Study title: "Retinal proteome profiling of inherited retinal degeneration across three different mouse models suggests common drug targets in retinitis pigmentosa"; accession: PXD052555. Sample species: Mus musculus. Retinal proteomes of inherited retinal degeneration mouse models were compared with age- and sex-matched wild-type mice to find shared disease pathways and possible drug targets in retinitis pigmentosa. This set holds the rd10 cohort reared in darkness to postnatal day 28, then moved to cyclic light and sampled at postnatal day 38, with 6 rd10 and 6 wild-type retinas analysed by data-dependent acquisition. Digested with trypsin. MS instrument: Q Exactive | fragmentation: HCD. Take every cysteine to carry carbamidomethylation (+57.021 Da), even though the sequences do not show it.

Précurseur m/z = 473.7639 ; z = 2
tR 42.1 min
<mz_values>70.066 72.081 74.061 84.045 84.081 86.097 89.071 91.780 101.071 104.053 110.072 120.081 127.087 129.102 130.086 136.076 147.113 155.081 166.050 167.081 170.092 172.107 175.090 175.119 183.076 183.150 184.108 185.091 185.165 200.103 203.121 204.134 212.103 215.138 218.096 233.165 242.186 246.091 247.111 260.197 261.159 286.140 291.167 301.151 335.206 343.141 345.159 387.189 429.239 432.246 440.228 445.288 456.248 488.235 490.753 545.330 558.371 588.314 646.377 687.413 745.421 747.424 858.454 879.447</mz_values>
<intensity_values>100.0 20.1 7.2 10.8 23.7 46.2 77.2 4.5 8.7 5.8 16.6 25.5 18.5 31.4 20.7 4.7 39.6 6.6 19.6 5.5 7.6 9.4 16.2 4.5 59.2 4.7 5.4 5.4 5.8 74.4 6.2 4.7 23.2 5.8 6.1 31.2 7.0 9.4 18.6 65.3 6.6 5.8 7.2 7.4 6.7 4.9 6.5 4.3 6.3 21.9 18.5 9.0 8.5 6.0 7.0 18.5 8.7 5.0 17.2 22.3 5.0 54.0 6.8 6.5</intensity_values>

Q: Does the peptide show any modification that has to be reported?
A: None.

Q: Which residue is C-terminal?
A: Lysine [K].

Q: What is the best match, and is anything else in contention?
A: AQTTLGDLK
Estimated probability: 0.99

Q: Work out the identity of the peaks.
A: 74.061 is immonium T, 84.045 is immonium Q-NH3, 84.081 is immonium K-NH3, 86.097 is immonium L/I, 101.071 is immonium Q, 129.102 is y1-H2O+, 130.086 is y1-NH3+, 147.113 is y1+, 172.107 is a2+, 183.076 is b2-NH3+, 200.103 is b2+, 242.186 is y2-H2O+, 260.197 is y2+, 286.140 is int. LGD, 301.151 is b3+, 387.189 is int. TLGD, 429.239 is y8-H2O++, 432.246 is y4+, 545.330 is y5+, 646.377 is y6+, 747.424 is y7+, 858.454 is y8-NH3+

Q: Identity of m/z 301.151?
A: The ion b3+ gives the peak at m/z 301.151; it corresponds to the first 3 residues (AQT), charge 1+.

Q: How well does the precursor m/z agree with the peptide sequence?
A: Compared with the calculated m/z (473.7638), the error amounts to +0.1 ppm.